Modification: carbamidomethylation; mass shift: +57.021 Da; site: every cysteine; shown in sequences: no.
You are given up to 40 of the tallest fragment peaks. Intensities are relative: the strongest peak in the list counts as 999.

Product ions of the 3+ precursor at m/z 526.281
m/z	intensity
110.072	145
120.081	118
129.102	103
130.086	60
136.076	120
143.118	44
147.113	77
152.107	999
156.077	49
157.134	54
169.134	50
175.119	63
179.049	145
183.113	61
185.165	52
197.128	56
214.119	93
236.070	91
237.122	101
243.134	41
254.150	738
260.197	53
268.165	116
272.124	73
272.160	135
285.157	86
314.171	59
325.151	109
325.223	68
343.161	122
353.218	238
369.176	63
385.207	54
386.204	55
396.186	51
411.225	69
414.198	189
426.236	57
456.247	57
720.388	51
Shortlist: {"QLGK[+68.0262]DVADVHDIAK": "tentative"}
Observed mass: 1575.821 Da
Assignments:
  110.072 Imm-H
  129.102 y(1)-H2O+
  130.086 y(1)-NH3+
  147.113 y(1)+

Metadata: The biological material was derived from Escherichia coli. Whole-cell protein digested with trypsin; crotonyl-lysine peptides enriched with anti-crotonyl resin; nanoLC on a 15 cm C18 column with a 40 min gradient; NSI Q Exactive Plus MS/MS. Sample conditions: material: whole-cell protein; genotype: wild type; extract: crotonyl-lysine peptide enrichment. Proteolytic enzyme: trypsin. Method used for fragmentation: HCD.